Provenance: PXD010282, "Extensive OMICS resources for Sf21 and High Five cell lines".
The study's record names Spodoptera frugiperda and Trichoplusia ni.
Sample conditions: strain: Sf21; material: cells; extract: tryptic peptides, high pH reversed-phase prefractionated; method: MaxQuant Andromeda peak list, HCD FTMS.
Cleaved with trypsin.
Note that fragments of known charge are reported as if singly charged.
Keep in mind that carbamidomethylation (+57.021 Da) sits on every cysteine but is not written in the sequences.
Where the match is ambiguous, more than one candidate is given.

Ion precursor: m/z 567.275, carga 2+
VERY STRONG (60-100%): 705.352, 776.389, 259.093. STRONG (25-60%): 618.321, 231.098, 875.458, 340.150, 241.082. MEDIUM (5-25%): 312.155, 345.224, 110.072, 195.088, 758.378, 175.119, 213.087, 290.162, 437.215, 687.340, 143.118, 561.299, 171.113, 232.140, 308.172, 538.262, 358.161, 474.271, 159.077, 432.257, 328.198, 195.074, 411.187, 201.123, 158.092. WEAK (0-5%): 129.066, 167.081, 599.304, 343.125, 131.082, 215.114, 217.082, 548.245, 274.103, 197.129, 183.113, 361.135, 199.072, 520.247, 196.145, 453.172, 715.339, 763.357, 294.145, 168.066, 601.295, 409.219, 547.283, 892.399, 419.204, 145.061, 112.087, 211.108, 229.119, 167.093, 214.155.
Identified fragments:
m/z 175.119: y1
m/z 232.140: y2
m/z 345.224: y3
m/z 474.271: y4
m/z 561.299: y5
m/z 618.321: y6
m/z 705.352: y7
m/z 776.389: y8
m/z 875.458: y9
m/z 259.093: b2
m/z 358.161: b3
m/z 158.092: y1-17
m/z 215.114: y2-17
m/z 328.198: y3-17
m/z 601.295: y6-17
m/z 687.340: y7-18
m/z 758.378: y8-18
m/z 241.082: b2-18
m/z 340.150: b3-18
m/z 411.187: b4-18
m/z 231.098: a2
m/z 131.082: internal-AS-28
m/z 143.118: internal-VA-28
m/z 145.061: internal-SG
m/z 159.077: internal-AS
m/z 171.113: internal-VA
m/z 199.072: internal-SE-18
m/z 201.123: internal-EV-28
m/z 211.108: internal-EV-18
m/z 217.082: internal-SE
m/z 229.119: internal-EV
m/z 274.103: internal-GSE
m/z 361.135: internal-SGSE
m/z 112.087: imm(R-17)
Ranked matches:
1. EEVASGSELGR	0.99
Mods: none | Formula: C45H76N14O20 | Calculated monoisotopic mass: 1132.5360 Da | Share of listed intensity explained: 78% | Cleavages seen: 9 of 10 | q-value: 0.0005 | Protein match: Adenylate kinase (LOC118272363, A0A2H1WLV9) | Protein's organism: Spodoptera frugiperda | Measured neutral mass: 1132.535 Da | Order taken from the database: none